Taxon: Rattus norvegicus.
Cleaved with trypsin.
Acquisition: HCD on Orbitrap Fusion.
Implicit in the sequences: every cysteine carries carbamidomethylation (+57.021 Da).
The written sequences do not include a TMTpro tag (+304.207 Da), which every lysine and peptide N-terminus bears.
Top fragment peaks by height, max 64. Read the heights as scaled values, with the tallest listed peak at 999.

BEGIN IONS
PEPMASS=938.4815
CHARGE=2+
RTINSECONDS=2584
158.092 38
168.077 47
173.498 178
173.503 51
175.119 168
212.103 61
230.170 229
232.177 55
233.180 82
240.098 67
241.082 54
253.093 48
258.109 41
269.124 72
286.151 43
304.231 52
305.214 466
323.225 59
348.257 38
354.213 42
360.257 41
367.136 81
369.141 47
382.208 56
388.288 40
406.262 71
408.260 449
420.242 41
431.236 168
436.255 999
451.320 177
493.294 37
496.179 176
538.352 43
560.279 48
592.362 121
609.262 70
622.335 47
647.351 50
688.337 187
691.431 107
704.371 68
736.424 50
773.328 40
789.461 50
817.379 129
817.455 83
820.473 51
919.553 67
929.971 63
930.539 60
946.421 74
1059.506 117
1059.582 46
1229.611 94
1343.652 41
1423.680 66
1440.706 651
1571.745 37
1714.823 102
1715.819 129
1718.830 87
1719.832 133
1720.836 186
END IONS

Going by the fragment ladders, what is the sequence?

Precursor (2+) at m/z 938.4815: neutral mass 1874.948 Da.

We read the y series from the C-terminus, starting from water plus a proton (19.018):
y1 175.119: +156.101 = R
y3 431.236: +256.117 = possibly Q + Q
y4 560.279: +129.043 = E
y5 688.337: +128.058 = Q
y6 817.379: +129.042 = E
y7 946.421: +129.042 = E
y8 1059.506: +113.085 = L/I
y10 1229.611: +170.105 = perhaps A + V, or G + L/I (order unknown)
y11 1343.652: +114.041 = N
y12 1440.706: +97.054 = P
Whole peptide (MH+) minus the last y ion: 435.25 = M with the terminal +304.21

b ions: N-terminus first, starting mass one proton (1.007):
b1 436.255: +435.248 = M with the terminal +304.21
b3 647.351: +211.096 = perhaps N + P (order unknown)
b4 704.371: +57.020 = G
b5 817.455: +113.084 = L/I
b6 930.539: +113.084 = L/I
b7 1059.582: +129.043 = E

So far the sequence reads MPNGLLEEQE{256.117}R, with masses in place of the unread parts. L is written for L/I.

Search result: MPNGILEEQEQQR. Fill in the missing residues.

256.117 = QQ (calculated 256.117)
Its calculated mass is 1874.948 Da, and the precursor gives 1874.948.

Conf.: 99%
Marked peaks: 158.092 y1-NH3 | 175.119 y1 | 212.103 int PN | 240.098 int EQ-H2O | 258.109 int EQ | 269.124 int PNG | 286.151 y2-NH3 | 305.214 whole tag | 382.208 int PNGI | 408.260 a1 | 431.236 y3 | 436.255 b1 | 560.279 y4 | 647.351 b3 | 688.337 y5 | 704.371 b4 | 789.461 a5 | 817.379 y6 | 817.455 b5 | 929.971 p-NH3++ | 930.539 b6 | 946.421 y7 | 1059.506 y8 | 1059.582 b7 | 1229.611 y10 | 1343.652 y11 | 1423.680 y12-NH3 | 1440.706 y12